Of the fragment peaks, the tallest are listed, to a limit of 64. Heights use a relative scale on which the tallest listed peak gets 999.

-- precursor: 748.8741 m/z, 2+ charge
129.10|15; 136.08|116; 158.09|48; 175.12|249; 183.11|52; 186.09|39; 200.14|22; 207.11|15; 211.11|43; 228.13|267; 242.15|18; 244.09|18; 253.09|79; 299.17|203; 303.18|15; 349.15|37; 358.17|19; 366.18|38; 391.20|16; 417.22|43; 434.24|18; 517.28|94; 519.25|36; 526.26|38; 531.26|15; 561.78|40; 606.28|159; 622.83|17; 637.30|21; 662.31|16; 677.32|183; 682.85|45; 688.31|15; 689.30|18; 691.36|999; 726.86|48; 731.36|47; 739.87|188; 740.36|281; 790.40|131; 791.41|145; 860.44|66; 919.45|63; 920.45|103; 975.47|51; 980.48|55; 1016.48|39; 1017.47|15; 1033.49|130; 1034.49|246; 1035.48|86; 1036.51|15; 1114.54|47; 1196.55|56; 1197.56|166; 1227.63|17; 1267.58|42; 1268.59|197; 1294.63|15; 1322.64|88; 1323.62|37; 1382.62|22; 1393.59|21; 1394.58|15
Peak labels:
- y(1)+ +R, 175.12
- y(5)+, 517.28
- y(8)+ +TIE, 860.44
- y(9)+ +D, 975.47
- y(11)++ +IR, 622.83
- y(12)++ +H, 691.36
- b(2)+ +DH, 253.09
- b(3)+ +I, 366.18
- b(5)+ +RD, 637.30
- b(8)+ +TIE, 980.48
- b(9)++ +A, 526.26
- b(10)++ +A, 561.78
- b(12)+ +AE, 1322.64
- y(1)-NH3+, 158.09
- y(3)-NH3+, 358.17
- y(10)-NH3+, 1114.54
- y(11)-NH3+, 1227.63
- y(12)-NH3++, 682.85
- b(7)-H2O++, 417.22
- b(9)-NH3+, 1034.49
- a(12)+, 1294.63
- precursor-H2O++, 739.87
- precursor-NH3++, 740.36
Peptide matches:
1) DHIRDTIEAAAER | 99%
Mods: none | Chemical formula: C61H101N21O23 | Theoretical neutral mass: 1495.7379 Da | Error: -2.9 ppm | Intensity explained: 51% | Cleavages seen: 9 of 12 | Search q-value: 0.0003 | Source protein: Ppx/GppA phosphatase (Pden_1303, A1B1L4) | Position in protein: 201-213 | Organism: Paracoccus denitrificans | Measured neutral mass: 1495.734 Da
Apparently also in the isolation window: INAYNELASQSER [z=2] - b(2)+ 228.13, b(3)+ 299.17, y(3)+ 391.20, y(4)+ 519.25, y(5)+ 606.28, y(6)+ 677.32, y(7)+ 790.40, y(8)+ 919.45, y(9)+ 1033.49, y(10)+ 1196.55, y(11)+ 1267.58

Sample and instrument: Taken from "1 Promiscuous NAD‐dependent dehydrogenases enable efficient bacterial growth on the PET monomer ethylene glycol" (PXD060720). This sample is of Paracoccus denitrificans SD1 origin. Sample conditions: material: cells. Digestion: trypsin. Precursors were fragmented using HCD; instrument: Orbitrap Exploris 480.